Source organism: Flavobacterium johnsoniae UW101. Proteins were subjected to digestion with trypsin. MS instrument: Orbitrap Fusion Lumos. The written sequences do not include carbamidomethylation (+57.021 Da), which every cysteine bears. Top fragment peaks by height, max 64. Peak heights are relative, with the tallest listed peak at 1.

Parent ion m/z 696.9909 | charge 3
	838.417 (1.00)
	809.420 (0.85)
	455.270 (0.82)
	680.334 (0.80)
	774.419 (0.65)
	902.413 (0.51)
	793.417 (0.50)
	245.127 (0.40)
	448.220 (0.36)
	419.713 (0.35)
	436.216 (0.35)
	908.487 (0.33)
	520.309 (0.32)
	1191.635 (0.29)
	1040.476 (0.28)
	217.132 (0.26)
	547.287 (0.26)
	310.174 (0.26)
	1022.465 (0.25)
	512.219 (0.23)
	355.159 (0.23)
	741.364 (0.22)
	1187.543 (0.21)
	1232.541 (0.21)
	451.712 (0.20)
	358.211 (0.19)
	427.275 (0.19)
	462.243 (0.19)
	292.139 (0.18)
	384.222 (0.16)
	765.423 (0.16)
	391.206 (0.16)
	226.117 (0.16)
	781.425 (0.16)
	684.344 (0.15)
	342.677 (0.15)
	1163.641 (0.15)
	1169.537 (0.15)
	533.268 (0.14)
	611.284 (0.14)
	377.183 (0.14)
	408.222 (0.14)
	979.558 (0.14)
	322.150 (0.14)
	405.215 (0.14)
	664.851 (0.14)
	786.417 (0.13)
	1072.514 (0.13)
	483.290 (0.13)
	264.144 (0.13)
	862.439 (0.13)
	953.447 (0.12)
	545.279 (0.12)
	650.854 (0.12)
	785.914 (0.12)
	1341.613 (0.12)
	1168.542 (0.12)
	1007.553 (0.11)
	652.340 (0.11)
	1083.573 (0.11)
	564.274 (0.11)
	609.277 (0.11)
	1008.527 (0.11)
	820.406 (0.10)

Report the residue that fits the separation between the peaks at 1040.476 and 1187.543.
The observed gap, 147.067, agrees with the residue mass of phenylalanine (F), 147.068.

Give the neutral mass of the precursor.
Applying (m/z − 1.00728) × 3 yields 2087.951 Da.

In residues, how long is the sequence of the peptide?
Its length is 18 residues.

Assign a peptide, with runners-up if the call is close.
KGSYPFICSFPGHVAM[Oxidation]M[Oxidation]K
Match probability: 0.99

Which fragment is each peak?
m/z 292.139: internal PGH
m/z 358.211: internal PFI
m/z 377.183: y3-CH4SO
m/z 391.206: internal PGHV
m/z 408.222: a4
m/z 419.713: y8-CH4SO++
m/z 436.216: b4
m/z 448.220: y4-CH4SO
m/z 451.712: y8++
m/z 462.243: internal PGHVA
m/z 512.219: y4
m/z 533.268: b5
m/z 547.287: y5-CH4SO
m/z 609.277: internal PGHVAM[Oxidation]
m/z 611.284: y5
m/z 652.340: a6
m/z 680.334: b6
m/z 684.344: y6-CH4SO
m/z 741.364: y7-CH4SO
m/z 765.423: a7
m/z 793.417: b7
m/z 838.417: y8-CH4SO
m/z 902.413: y8
m/z 953.447: b8
m/z 1022.465: b9-H2O
m/z 1040.476: b9
m/z 1072.514: y10-CH4SO
m/z 1169.537: b10-H2O
m/z 1187.543: b10
m/z 1232.541: y11-CH4SO
m/z 1341.613: b12

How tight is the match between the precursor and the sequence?
The calculated value is m/z 696.9950, and the resulting error is -5.9 ppm.